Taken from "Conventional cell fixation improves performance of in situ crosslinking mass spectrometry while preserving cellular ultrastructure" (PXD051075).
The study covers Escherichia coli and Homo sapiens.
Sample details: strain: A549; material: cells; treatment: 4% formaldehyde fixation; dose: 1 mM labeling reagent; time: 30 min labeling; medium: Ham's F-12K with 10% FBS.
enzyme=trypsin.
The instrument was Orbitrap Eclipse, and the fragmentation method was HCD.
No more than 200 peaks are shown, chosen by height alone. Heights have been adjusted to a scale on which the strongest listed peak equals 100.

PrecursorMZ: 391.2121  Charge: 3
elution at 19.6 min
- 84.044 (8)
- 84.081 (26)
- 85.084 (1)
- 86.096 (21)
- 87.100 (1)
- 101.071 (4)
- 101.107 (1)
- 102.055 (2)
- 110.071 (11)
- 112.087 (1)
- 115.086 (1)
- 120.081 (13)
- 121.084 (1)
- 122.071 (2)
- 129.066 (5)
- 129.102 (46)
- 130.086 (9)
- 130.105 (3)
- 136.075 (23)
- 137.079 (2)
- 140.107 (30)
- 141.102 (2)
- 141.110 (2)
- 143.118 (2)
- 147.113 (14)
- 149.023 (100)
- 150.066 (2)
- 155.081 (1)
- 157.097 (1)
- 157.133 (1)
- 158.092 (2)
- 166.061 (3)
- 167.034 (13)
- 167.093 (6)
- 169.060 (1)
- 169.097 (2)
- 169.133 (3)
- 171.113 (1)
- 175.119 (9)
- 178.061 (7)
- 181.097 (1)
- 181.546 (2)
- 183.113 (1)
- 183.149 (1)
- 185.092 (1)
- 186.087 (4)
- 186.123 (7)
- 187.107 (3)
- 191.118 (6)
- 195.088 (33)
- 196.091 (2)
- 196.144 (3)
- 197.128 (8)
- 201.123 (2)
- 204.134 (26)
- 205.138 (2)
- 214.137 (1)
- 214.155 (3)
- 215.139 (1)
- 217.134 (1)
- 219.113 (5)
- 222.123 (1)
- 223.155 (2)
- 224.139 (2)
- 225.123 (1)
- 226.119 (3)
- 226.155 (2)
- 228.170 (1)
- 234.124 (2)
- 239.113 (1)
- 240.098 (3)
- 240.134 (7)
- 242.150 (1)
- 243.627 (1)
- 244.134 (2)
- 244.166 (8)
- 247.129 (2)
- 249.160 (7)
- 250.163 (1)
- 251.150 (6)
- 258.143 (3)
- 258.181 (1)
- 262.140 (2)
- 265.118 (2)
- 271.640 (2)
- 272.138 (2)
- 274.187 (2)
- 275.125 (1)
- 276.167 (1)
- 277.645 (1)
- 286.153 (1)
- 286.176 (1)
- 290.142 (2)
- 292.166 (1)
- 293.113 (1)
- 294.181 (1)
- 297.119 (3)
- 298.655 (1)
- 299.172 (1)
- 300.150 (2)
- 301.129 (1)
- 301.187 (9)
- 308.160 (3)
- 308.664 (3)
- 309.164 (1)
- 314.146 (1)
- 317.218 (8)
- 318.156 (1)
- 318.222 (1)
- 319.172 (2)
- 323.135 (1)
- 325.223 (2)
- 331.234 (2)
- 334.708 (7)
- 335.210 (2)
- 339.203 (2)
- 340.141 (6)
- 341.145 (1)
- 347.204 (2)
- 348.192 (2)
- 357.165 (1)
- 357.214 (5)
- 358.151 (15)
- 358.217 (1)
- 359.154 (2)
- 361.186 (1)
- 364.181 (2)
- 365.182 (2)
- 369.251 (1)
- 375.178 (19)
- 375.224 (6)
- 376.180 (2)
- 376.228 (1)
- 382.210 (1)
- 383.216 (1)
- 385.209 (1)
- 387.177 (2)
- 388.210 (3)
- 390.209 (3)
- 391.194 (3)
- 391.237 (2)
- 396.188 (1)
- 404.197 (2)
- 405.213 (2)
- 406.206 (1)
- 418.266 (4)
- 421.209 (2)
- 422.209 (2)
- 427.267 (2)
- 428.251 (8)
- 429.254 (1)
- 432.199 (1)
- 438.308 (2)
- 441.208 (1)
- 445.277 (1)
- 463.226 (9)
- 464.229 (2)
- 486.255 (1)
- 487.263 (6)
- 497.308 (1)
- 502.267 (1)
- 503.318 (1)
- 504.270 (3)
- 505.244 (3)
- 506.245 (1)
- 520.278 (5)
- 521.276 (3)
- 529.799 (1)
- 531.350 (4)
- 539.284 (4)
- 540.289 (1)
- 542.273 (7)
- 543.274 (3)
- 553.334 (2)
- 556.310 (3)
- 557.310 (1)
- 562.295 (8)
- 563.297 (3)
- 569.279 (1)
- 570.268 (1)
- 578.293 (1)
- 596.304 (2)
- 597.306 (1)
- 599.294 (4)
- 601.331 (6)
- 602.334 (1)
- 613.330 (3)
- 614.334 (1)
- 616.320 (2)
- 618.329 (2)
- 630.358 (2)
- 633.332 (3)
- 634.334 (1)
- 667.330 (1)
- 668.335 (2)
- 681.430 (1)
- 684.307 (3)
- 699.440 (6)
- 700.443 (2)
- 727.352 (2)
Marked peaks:
| m/z | ion |
|---|---|
| 147.11 | y1 +K |
| 204.13 | y2 +G |
| 317.22 | y3 +I |
| 445.28 | y4 +Q |
| 630.36 | y6 +GQ |
| 195.09 | b2 +GH |
| 358.15 | b3 +Y |
| 542.27 | b4 +K(+56.03) |
| 271.64 | b4++ |
| 599.29 | b5 +G |
| 300.15 | b5++ |
| 727.35 | b6 +Q |
| 364.18 | b6++ |
| 129.10 | y1-H2O |
| 130.09 | y1-NH3 |
| 186.12 | y2-H2O |
| 187.11 | y2-NH3 |
| 427.27 | y4-H2O |
| 428.25 | y4-NH3 |
| 556.31 | y5-NH3 |
| 613.33 | y6-NH3 |
| 340.14 | b3-H2O |
| 167.09 | a2 |
| 385.21 | precursor-H2O+++ |
| 299.17 | internal QIG |
| 314.15 | internal GQQ |
| 405.21 | internal YK(+56.03)G |
| 84.04 | immonium Q-NH3 |
| 84.08 | immonium K-NH3 |
| 86.10 | immonium L/I |
| 101.07 | immonium Q |
| 101.11 | immonium K |
| 110.07 | immonium H |
| 136.08 | immonium Y |
| 85.08 | immonium K-NH3 13C |
| 87.10 | immonium L/I 13C |
| 130.11 | y1-H2O 13C |
| 137.08 | immonium Y 13C |
| 196.09 | b2 13C |
| 205.14 | y2 13C |
| 318.22 | y3 13C |
| 341.15 | b3-H2O 13C |
| 359.15 | b3 13C |
| 429.25 | y4-NH3 13C |
| 543.27 | b4 13C |
| 557.31 | y5-NH3 13C |
| 614.33 | y6-NH3 13C |
Possible sequences:
* GHYK(+56.03)GQQIGK, fairly high
Formula: C52H82N16O15 | Explained intensity: 39% | Bond coverage: 8 of 9